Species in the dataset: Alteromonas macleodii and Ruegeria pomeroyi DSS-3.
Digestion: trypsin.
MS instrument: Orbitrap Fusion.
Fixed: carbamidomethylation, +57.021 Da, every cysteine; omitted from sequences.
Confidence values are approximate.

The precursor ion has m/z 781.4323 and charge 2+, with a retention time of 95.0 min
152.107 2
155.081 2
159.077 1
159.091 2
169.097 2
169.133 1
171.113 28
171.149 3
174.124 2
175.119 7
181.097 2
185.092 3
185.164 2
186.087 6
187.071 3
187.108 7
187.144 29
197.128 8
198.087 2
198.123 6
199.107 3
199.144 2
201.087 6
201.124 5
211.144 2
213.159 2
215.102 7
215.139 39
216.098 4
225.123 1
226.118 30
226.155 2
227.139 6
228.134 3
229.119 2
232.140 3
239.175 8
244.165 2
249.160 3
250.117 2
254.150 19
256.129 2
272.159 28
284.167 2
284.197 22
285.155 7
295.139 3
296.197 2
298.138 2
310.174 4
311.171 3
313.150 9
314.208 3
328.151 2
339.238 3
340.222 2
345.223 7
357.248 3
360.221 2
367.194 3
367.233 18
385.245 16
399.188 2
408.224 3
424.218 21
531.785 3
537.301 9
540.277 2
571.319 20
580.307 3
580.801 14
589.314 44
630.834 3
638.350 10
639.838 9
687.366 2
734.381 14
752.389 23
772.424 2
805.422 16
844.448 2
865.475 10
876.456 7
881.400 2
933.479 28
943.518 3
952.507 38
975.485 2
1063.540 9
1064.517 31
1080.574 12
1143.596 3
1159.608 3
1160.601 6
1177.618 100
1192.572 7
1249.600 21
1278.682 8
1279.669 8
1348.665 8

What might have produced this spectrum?
IGLTPQSINTLGGYK (very strong, 99%)

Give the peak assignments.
{"310.174": "y2", "367.194": "y3", "424.218": "y4", "537.301": "y5", "638.350": "y6", "752.389": "y7", "865.475": "y8", "952.507": "y9", "1080.574": "y10", "1177.618": "y11", "589.314": "y11++", "639.838": "y12++", "171.113": "b2", "284.197": "b3", "385.245": "b4", "734.381": "y7-H2O", "1063.540": "y10-NH3", "531.785": "y10-H2O++", "1159.608": "y11-H2O", "1160.601": "y11-NH3", "580.307": "y11-H2O++", "580.801": "y11-NH3++", "630.834": "y12-H2O++", "687.366": "y13-H2O++", "367.233": "b4-H2O", "357.248": "a4", "772.424": "parent-H2O++", "181.097": "TP-H2O internal", "187.144": "LT-CO internal", "197.128": "LT-H2O internal", "198.087": "QS-H2O internal", "198.123": "PQ-CO internal", "199.107": "TP internal", "201.124": "SI internal", "215.139": "LT internal", "216.098": "QS internal", "226.118": "PQ internal", "228.134": "IN internal", "254.150": "GLT-H2O internal", "272.159": "GLT internal", "295.139": "PQS-H2O internal", "313.150": "PQS internal", "540.277": "PQSIN internal"}

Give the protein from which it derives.
3-methyl-2-oxobutanoate hydroxymethyltransferase (panB, Q5LWP5, Ruegeria pomeroyi), residues 143 to 157.

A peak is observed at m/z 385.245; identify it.
Peak m/z 385.245 -> b4: the first 4 residues (IGLT), charge 1+.

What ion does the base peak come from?
m/z 1177.618 is due to y11, that is, the last 11 residues (PQSINTLGGYK), charge 1+.

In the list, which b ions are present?
b2, b3 and b4.